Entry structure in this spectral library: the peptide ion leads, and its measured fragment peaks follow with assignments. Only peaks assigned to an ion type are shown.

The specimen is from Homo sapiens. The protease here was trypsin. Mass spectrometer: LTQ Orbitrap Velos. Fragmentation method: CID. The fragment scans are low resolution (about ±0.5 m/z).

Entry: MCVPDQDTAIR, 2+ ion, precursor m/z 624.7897
234.9 18 b2
288.1 7 y2
334.0 35 b3
458.1 78 y8(2+)
460.0 7 y4
507.6 33 y9(2+)
528.2 13 b5-H2O
615.7 25 precursor-H2O(2+)
818.4 8 y7
915.3 100 y8
Probability correct: 90%